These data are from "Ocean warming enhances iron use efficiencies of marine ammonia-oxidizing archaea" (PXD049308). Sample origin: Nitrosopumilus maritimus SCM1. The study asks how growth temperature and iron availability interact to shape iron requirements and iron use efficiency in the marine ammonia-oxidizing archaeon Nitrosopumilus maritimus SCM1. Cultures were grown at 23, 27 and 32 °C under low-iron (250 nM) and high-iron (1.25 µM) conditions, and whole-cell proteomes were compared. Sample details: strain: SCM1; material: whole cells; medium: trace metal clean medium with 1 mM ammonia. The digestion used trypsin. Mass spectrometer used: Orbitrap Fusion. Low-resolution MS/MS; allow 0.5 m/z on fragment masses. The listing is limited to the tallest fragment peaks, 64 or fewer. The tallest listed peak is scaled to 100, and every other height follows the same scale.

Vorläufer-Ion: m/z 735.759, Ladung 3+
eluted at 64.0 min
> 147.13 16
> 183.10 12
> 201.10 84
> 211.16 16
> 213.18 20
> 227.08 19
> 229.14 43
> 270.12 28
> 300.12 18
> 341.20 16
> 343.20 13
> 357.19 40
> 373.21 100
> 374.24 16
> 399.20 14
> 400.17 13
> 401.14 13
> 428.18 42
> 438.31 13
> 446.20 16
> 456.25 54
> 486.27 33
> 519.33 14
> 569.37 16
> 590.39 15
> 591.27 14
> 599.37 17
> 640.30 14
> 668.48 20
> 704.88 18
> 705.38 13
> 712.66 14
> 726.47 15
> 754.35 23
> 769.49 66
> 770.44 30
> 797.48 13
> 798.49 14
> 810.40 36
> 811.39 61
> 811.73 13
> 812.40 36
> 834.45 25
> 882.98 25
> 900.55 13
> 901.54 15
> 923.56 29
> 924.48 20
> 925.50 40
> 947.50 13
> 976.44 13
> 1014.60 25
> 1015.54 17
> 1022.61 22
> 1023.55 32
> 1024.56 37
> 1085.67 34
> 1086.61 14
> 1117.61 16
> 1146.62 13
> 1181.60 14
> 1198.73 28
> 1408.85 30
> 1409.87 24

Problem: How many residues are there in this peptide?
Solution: Length: 21 residues.

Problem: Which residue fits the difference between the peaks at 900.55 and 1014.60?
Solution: The gap amounts to 114.05; the matching residue is asparagine (N) at residue mass 114.04.

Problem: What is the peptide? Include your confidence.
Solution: DIAGVIVEPILANMGLILPEK
Probability: 99%

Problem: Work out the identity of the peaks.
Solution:
y1 147.13
a2 201.10
b2-H2O 211.16
b2 229.14
b3 300.12
b4 357.19
y3 373.21
y3 M+1 374.24
b5-H2O 438.31
b5 456.25
y4 486.27
b6 569.37
y5 599.37
b7 668.48
y13++ 704.88
y7 769.49
y7 M+1 770.44
b8 797.48
y8 900.55
y17++ 925.50
y9 1014.60
y9 M+1 1015.54
y10 1085.67
y10 M+1 1086.61
y11 1198.73
y13 1408.85
y13 M+1 1409.87

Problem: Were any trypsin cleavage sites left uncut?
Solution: The peptide contains none.

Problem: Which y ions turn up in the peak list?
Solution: y1, y3, y4, y5, y7, y8, y9, y10, y11, y13 and y17.